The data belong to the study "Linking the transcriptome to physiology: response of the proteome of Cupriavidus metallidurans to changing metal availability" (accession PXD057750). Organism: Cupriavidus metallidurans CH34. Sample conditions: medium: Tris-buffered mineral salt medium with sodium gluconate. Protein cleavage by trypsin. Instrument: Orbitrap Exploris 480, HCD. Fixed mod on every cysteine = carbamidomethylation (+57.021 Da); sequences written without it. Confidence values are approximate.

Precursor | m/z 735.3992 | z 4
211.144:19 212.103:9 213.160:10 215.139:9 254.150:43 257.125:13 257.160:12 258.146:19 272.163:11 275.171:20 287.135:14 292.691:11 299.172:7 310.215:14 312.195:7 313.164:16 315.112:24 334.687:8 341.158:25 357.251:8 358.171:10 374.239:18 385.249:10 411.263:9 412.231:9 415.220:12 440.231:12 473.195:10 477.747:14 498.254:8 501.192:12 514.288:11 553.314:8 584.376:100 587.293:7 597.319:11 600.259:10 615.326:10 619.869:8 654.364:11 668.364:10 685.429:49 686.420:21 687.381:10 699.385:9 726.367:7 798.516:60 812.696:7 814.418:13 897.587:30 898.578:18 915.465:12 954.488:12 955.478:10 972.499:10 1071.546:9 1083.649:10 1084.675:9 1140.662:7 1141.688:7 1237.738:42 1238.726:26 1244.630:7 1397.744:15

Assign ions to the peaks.
275.17: y2 +QK; 374.24: y3 +V; 584.38: y5 +PL; 292.69: y5++; 685.43: y6 +T; 798.52: y7 +L; 897.59: y8 +V; 1083.65: y9 +W; 1140.66: y10 +G; 1237.74: y11 +P; 1397.74: y12 +C; 699.39: y12++; 272.16: b3 +VTA; 385.25: b4 +L; 514.29: b5 +E; 615.33: b6 +T; 814.42: b8 +AQ; 915.47: b9 +T; 972.50: b10 +G; 257.16: y2-H2O; 258.15: y2-NH3; 254.15: b3-H2O; 597.32: b6-H2O; 668.36: b7-H2O; 954.49: b10-H2O; 955.48: b10-NH3; 357.25: a4; 211.14: int(PL); 213.16: int(VL); 215.14: int(LT); 257.13: int(ANA); 287.14: int(QTG); 299.17: int(NAI); 310.22: int(PLV); 315.11: int(CPG); 341.16: int(PGW); 358.17: int(AQTG); 415.22: int(TALE); 440.23: int(PGWV); 501.19: int(CPGW); 553.31: int(PGWVL); 654.36: int(PGWVLT)

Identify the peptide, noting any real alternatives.
VTALETAQTGVTANAICPGWVLTPLVQK (very high, 99%)

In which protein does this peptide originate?
D-beta-hydroxybutyrate dehydrogenase (bdhA, Q1LP84), residues 166 to 193.

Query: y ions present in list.
y2, y3, y5, y6, y7, y8, y9, y10, y11 and y12.